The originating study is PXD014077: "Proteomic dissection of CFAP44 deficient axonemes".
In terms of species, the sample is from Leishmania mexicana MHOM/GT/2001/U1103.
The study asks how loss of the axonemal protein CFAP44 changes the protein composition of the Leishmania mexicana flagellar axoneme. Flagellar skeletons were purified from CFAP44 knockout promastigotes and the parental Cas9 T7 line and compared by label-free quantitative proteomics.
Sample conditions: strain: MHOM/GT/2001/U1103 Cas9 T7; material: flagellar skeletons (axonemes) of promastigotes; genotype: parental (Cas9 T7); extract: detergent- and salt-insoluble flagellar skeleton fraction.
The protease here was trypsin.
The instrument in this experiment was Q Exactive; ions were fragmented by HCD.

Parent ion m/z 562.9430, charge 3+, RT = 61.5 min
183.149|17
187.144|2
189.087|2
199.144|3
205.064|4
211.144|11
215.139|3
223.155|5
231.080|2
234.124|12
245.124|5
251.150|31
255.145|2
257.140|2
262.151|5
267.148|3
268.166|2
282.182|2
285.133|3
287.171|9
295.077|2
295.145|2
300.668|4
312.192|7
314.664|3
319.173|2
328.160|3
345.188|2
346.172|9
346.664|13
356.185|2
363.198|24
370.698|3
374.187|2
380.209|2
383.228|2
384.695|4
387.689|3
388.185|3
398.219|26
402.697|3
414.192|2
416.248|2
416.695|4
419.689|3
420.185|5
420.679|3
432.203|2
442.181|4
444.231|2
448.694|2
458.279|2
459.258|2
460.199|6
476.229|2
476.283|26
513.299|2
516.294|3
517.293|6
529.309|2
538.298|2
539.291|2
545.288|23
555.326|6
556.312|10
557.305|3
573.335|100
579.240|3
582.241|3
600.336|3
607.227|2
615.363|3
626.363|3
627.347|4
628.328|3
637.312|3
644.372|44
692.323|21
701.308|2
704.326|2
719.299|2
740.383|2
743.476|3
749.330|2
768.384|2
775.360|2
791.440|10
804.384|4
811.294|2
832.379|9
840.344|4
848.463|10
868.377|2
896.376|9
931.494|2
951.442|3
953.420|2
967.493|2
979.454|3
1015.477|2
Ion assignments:
y2 +SR	262.151
y3 +T	363.198
y4 +L	476.283
y5 +P	573.335
y5^2	287.171
y6 +A	644.372
y7 +F	791.440
y8 +G	848.463
b2 +LH	251.150
b3 +F	398.219
b4 +F	545.288
b5 +M[Oxidation]	692.323
b5^2	346.664
b6^2 +M[Oxidation]	420.185
b7 +G	896.376
b7^2	448.694
y2-NH3	245.124
y3-H2O	345.188
y3-NH3	346.172
y4-NH3	459.258
y5-H2O	555.326
y5-NH3	556.312
y6-H2O	626.363
y6-NH3	627.347
y9-CH4SO	931.494
b3-H2O	380.209
b5-CH4SO	628.328
b6-CH4SO	775.360
b7-CH4SO	832.379
b8-CH4SO	979.454
b12-H2O^2	704.326
a2	223.155
a4	517.293
int(PL-CO)	183.149
int(LT-CO)	187.144
int(TS)	189.087
int(M[Oxidation]G)	205.064
int(PL)	211.144
int(LT)	215.139
int(HF-CO)	257.140
int(FF-CO)	267.148
int(APL)	282.182
int(HF)	285.133
int(M[Oxidation]M[Oxidation])	295.077
int(FF)	295.145
int(PLT)	312.192
int(APLT)	383.228
int(HFF)	432.203
int(FFM[Oxidation])	442.181
int(HFFM[Oxidation])	579.240
Putative IDs:
1) LHFFM[Oxidation]M[Oxidation]GFAPLTSR: near certain
Modified residues: oxidation on M5 and oxidation on M6 | Calculated monoisotopic mass: 1685.8058 Da | Bonds covered: 11 of 13 | Measured neutral mass: 1685.807 Da